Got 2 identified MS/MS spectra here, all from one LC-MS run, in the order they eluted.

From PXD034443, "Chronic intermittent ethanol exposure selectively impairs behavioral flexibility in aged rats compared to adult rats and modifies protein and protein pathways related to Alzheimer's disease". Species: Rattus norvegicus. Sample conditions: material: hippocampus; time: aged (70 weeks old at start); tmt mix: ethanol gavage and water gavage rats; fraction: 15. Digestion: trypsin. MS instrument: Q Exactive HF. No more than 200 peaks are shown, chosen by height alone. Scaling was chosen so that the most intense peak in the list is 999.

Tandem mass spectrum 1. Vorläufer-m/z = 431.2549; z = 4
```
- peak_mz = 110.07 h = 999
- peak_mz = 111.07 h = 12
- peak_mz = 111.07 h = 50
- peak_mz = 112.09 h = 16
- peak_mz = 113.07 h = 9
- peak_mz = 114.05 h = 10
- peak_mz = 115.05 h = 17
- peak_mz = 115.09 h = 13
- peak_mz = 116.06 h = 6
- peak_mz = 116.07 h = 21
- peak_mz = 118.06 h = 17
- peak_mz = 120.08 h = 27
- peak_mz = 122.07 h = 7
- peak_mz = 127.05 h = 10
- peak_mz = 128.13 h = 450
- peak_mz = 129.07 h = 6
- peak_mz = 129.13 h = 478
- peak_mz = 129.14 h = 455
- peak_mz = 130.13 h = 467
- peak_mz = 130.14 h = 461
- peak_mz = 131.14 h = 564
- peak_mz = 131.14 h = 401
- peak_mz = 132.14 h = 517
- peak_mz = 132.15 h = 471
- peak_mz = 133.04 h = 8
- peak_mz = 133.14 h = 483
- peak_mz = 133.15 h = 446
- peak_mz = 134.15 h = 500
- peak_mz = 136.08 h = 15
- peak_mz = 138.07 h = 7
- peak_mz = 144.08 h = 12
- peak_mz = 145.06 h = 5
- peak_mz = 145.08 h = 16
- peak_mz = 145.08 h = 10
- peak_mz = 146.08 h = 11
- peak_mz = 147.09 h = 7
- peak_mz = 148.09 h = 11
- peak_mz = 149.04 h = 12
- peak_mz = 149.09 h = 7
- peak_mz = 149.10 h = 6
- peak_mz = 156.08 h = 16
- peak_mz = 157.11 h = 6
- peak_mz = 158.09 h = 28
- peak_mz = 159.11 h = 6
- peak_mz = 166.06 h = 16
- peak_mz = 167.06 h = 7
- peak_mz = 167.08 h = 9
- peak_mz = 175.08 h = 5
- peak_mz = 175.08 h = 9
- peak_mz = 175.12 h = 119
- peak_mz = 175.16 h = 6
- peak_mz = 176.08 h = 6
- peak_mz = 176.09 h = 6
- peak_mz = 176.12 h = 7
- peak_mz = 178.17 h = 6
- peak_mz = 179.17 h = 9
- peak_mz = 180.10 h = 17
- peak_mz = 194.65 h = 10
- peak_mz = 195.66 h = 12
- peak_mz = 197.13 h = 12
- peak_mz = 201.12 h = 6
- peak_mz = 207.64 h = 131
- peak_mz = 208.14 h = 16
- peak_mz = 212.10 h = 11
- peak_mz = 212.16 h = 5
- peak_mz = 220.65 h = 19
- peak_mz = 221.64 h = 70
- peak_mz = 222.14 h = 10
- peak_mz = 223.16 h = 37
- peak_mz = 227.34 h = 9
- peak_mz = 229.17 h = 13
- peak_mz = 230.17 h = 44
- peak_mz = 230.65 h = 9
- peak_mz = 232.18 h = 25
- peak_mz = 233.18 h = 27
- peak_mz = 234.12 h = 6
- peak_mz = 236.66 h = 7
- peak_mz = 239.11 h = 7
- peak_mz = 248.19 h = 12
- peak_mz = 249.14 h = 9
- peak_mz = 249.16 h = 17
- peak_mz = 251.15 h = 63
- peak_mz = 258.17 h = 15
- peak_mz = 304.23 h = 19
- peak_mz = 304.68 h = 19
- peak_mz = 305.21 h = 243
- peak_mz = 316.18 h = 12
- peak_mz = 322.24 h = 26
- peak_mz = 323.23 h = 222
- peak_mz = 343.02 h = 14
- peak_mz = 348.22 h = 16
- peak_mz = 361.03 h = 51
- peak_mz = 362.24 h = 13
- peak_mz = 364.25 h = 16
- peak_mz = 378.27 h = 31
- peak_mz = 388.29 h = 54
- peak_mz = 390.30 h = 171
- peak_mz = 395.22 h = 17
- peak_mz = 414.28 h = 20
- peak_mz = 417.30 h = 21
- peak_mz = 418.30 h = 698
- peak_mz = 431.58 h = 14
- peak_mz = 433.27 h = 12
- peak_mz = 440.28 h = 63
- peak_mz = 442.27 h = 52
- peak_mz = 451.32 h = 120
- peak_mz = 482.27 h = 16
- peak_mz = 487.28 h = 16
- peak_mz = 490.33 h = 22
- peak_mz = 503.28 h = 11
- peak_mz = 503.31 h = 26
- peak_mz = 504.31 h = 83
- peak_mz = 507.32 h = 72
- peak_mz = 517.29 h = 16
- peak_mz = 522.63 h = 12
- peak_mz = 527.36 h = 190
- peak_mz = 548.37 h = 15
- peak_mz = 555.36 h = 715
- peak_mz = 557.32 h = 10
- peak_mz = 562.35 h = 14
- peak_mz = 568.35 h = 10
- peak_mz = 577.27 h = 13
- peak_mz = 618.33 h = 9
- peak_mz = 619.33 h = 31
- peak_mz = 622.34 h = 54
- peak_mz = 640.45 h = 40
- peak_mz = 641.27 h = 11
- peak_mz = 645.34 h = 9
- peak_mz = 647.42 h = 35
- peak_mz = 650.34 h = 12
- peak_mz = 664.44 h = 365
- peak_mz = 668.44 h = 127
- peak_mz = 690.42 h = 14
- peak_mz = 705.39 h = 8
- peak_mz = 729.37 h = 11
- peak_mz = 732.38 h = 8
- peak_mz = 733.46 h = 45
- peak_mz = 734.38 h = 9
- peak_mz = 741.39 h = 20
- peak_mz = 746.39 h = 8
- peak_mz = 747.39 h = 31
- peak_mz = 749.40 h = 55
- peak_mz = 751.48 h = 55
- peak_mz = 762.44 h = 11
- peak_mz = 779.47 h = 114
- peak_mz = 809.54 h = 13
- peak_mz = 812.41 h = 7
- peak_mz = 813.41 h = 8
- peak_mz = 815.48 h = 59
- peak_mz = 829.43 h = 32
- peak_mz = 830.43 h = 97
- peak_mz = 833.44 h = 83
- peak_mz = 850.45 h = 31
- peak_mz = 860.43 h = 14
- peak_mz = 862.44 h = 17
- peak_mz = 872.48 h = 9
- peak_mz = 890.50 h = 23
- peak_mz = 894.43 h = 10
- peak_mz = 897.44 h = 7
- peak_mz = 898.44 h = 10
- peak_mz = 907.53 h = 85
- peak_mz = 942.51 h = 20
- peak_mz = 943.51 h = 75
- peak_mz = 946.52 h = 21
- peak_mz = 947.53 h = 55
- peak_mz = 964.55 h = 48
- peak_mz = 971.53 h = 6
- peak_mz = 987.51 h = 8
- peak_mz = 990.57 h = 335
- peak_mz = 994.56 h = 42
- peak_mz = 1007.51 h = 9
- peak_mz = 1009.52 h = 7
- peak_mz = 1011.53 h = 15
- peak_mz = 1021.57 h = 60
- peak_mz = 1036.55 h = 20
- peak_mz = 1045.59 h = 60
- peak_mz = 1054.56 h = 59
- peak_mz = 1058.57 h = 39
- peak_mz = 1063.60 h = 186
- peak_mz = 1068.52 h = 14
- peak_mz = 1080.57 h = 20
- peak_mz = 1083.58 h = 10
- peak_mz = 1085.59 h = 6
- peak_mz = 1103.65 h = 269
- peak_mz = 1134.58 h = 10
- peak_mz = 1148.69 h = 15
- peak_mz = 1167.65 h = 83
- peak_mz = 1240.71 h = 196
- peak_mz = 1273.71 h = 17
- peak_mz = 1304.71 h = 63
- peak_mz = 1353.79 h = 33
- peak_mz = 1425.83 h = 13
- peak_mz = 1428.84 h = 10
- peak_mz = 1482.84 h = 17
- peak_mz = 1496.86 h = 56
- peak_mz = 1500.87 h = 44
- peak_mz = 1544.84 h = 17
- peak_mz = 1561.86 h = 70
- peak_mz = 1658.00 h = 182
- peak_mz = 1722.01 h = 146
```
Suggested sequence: (tmtpro)-IHLM(ox)QN(deam)GK(tmtpro)R
Confidence in the match: almost certain, 99%
Runners-up: -
Modifications: a TMTpro tag on the N-terminus, oxidation on M4, deamidation on N6 and a TMTpro tag on K8 | Calculated monoisotopic mass: 1720.9904 Da | Precursor mass error: +0.1 ppm | Precursor neutral mass: 1720.990 Da
Assigned peaks: 175.12 y1, 664.44 y3, 779.47 y4, 907.53 y5, 1054.56 y6, 1167.65 y7, 1304.71 y8, 418.30 b1, 555.36 b2, 668.44 b3, 815.48 b4, 1058.57 b6, 157.11 y1-H2O, 158.09 y1-NH3, 647.42 y3-NH3, 762.44 y4-NH3, 890.50 y5-NH3, 990.57 y6-CH4SO, 1103.65 y7-CH4SO, 1240.71 y8-CH4SO, 751.48 b4-CH4SO, 994.56 b6-CH4SO, 390.30 a1, 527.36 a2, 640.45 a3, 1722.01 precursor, 223.16 int(HL-CO), 251.15 int(HL), 490.33 int(GK(tmtpro)), 110.07 immonium H, 112.09 immonium R-NH3, 305.21 intact tag, 128.13 tag reporter, 129.13 tag reporter, 129.14 tag reporter, 130.13 tag reporter, 130.14 tag reporter, 131.14 tag reporter, 131.14 tag reporter, 132.14 tag reporter, 132.15 tag reporter, 133.14 tag reporter, 133.15 tag reporter, 134.15 tag reporter, 111.07 immonium H isotope

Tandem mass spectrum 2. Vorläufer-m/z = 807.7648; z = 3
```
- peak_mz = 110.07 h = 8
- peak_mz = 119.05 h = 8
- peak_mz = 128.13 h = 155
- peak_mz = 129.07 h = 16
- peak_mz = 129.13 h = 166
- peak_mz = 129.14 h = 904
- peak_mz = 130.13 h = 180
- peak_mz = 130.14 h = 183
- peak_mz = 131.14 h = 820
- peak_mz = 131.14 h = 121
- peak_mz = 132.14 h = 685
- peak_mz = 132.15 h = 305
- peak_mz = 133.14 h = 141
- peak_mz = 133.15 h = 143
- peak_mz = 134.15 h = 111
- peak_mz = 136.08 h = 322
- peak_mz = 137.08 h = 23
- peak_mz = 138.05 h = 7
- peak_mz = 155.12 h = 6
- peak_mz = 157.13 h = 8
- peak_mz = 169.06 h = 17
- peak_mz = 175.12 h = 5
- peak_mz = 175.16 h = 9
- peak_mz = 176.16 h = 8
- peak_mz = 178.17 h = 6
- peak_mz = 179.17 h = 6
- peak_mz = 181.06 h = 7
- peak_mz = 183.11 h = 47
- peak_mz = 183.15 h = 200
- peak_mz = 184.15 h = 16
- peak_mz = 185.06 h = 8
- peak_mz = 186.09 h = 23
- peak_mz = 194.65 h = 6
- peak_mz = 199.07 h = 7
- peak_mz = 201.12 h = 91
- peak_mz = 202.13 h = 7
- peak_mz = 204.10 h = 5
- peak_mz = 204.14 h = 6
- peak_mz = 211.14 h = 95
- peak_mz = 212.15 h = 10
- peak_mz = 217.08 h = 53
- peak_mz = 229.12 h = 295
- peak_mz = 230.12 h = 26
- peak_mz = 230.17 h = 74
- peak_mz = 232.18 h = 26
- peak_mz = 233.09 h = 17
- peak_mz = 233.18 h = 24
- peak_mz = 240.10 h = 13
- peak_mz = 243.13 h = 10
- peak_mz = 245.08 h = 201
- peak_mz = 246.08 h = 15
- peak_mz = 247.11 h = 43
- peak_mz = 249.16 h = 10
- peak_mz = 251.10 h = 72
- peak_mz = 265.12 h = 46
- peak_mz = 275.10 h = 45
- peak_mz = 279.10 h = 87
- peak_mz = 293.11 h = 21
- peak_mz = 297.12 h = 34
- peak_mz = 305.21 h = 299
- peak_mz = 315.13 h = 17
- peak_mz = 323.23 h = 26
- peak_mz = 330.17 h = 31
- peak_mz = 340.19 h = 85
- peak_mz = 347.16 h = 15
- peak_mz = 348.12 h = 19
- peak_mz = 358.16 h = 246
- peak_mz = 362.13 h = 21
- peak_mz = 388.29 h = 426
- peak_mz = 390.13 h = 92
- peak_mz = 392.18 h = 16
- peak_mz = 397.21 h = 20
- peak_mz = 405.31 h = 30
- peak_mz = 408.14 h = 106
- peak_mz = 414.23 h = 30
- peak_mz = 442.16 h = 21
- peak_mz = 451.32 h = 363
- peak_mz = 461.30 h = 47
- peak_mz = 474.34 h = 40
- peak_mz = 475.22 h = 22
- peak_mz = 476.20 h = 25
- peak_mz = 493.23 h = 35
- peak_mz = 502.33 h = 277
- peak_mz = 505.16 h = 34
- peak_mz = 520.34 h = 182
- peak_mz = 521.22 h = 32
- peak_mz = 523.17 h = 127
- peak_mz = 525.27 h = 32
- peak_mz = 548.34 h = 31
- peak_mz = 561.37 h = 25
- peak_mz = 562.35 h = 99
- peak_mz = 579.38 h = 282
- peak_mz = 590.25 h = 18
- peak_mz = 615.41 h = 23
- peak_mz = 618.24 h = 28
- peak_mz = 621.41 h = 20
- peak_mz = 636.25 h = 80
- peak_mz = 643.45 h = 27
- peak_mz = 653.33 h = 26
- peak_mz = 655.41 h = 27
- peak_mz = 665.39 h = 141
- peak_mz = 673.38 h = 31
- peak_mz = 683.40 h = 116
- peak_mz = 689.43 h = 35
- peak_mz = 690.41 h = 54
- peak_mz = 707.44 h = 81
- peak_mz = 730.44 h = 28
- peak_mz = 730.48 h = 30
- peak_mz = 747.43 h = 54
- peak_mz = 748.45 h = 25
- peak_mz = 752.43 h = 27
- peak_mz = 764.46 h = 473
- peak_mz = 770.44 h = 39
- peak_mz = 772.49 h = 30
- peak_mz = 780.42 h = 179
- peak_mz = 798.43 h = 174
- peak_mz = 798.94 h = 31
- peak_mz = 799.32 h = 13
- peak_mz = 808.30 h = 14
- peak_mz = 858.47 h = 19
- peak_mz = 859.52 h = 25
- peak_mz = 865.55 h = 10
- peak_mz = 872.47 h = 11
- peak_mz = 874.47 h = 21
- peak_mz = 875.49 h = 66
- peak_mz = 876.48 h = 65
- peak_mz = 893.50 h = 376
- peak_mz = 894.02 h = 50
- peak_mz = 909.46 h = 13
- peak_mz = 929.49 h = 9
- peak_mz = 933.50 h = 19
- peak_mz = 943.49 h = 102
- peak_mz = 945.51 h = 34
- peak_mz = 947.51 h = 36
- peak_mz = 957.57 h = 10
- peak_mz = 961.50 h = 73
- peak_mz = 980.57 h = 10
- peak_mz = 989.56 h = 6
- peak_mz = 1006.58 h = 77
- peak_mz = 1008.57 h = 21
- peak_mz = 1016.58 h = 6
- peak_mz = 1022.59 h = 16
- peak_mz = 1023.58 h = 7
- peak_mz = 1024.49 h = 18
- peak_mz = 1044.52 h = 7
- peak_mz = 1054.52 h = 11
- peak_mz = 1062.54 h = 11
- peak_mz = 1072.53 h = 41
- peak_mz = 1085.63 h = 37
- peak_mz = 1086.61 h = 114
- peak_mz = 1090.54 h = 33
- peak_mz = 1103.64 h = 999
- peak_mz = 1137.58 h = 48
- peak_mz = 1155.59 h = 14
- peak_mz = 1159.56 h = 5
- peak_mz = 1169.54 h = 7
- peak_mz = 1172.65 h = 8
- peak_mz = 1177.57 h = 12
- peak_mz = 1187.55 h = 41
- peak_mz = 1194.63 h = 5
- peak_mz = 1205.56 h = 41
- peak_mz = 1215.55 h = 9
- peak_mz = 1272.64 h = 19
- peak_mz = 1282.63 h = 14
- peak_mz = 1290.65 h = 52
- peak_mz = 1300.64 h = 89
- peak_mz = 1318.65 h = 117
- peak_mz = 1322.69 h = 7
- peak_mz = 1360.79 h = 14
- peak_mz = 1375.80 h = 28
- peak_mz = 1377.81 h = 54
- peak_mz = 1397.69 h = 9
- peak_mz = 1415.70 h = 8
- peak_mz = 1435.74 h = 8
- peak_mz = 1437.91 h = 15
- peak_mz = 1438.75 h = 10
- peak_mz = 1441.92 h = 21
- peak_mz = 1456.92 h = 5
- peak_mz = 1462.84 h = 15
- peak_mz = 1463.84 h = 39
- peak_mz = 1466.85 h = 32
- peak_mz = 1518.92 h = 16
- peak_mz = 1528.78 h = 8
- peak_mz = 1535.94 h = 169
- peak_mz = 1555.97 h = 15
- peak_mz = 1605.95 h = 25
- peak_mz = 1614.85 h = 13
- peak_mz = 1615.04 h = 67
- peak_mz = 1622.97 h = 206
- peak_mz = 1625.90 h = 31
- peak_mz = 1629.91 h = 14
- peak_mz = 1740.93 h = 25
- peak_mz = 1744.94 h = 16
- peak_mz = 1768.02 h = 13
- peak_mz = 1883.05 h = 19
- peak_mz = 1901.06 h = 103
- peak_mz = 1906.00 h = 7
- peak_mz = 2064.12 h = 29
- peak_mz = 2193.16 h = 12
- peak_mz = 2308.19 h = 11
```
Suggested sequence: IDEYDYSK(tmtpro)PIEGQQK(tmtpro)
Confidence in the match: almost certain, 99%
Runners-up: -
Modifications: a TMTpro tag on K8 and a TMTpro tag on K15 | Calculated monoisotopic mass: 2420.2721 Da | Precursor mass error: +0.2 ppm | Protein match: Succinate dehydrogenase [ubiquinone] flavoprotein subunit, mitochondrial (Sdha, Q920L2) | Species: Rattus norvegicus | Precursor neutral mass: 2420.273 Da
Assigned peaks: 451.32 y1, 579.38 y2, 707.44 y3, 764.46 y4, 893.50 y5, 1006.58 y6, 1103.64 y7, 1535.94 y8, 1622.97 y9, 1901.06 y11, 2064.12 y12, 2193.16 y13, 2308.19 y14, 229.12 b2, 358.16 b3, 521.22 b4, 636.25 b5, 799.32 b6, 1318.65 b8, 1415.70 b9, 1528.78 b10, 561.37 y2-H2O, 562.35 y2-NH3, 689.43 y3-H2O, 690.41 y3-NH3, 747.43 y4-NH3, 875.49 y5-H2O, 876.48 y5-NH3, 989.56 y6-NH3, 1085.63 y7-H2O, 1086.61 y7-NH3, 1518.92 y8-NH3, 1605.95 y9-NH3, 1768.02 y10-H2O, 1883.05 y11-H2O, 618.24 b5-H2O, 1300.64 b8-H2O, 1397.69 b9-H2O, 201.12 a2, 330.17 a3, 493.23 a4, 1290.65 a8, 183.15 int(PI-CO), 186.09 int(GQ), 211.14 int(PI), 217.08 int(DE-CO), 233.09 int(YS-H2O), 243.13 int(IE), 245.08 int(DE), 251.10 int(YS), 265.12 int(EY-CO), 275.10 int(EY-H2O), 279.10 int(YD), 293.11 int(EY), 297.12 int(EGQ-H2O), 315.13 int(EGQ), 340.19 int(PIE), 390.13 int(DEY-H2O), 397.21 int(PIEG), 408.14 int(DEY), 442.16 int(YDY), 502.33 int(SK(tmtpro)-H2O), 520.34 int(SK(tmtpro)), 523.17 int(DEYD), 525.27 int(PIEGQ), 643.45 int(K(tmtpro)PI), 653.33 int(PIEGQQ), 665.39 int(YSK(tmtpro)-H2O), 683.40 int(YSK(tmtpro)), 730.48 int(SK(tmtpro)PI), 772.49 int(K(tmtpro)PIE), 798.43 int(DYSK(tmtpro)), 136.08 immonium Y, 305.21 intact tag, 128.13 tag reporter, 129.13 tag reporter, 129.14 tag reporter, 130.13 tag reporter, 130.14 tag reporter, 131.14 tag reporter, 131.14 tag reporter, 132.14 tag reporter, 132.15 tag reporter, 133.14 tag reporter, 133.15 tag reporter, 134.15 tag reporter, 137.08 immonium Y isotope, 184.15 int(PI-CO) isotope, 202.13 a2 isotope, 212.15 int(PI) isotope, 230.12 b2 isotope, 246.08 int(DE) isotope